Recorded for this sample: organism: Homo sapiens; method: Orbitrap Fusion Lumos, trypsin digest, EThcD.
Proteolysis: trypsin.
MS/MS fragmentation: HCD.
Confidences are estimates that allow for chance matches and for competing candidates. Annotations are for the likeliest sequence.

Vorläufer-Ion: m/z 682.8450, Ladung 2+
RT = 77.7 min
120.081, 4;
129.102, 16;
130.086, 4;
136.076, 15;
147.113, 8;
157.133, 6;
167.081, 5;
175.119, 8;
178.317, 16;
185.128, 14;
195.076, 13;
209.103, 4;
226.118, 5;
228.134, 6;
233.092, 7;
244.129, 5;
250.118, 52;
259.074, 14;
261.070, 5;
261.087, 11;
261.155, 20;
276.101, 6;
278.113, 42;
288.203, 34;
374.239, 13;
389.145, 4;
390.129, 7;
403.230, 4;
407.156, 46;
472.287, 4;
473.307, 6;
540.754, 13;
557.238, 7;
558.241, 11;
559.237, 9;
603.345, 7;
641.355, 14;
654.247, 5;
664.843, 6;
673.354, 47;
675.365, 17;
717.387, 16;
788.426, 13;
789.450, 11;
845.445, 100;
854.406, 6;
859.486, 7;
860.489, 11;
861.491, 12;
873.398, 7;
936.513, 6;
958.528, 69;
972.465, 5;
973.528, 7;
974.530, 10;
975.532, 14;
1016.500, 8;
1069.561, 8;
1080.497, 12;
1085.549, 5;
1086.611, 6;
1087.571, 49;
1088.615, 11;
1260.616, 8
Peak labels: 175.119 -> y1 +R, 288.203 -> y2 +L, 403.230 -> y3 +D, 603.345 -> y5 +SL, 717.387 -> y6 +N, 788.426 -> y7 +A, 845.445 -> y8 +G, 958.528 -> y9 +L, 1087.571 -> y10 +E, 278.113 -> b2 +NY, 407.156 -> b3 +E, 1069.561 -> y10-18, 261.087 -> b2-17, 389.145 -> b3-18, 390.129 -> b3-17, 250.118 -> a2, 136.076 -> Imm-Y
Call: NYELGANSLDLR
Certainty: very strong, 99%
PTMs: none
Chemical formula: C58H93N17O21
Precursor error: +1.7 ppm
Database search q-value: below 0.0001
Measured neutral mass: 1363.675 Da
Likely interfering peptide: QM(+15.99)LNALSDVLNK, charge 2, m/z 681.36; its peaks: 147.113 -> y1, 261.155 -> y2, 276.101 -> b2, 374.239 -> y3, 473.307 -> y4, 675.365 -> y6, 859.486 -> y8, 973.528 -> y9, 1086.611 -> y10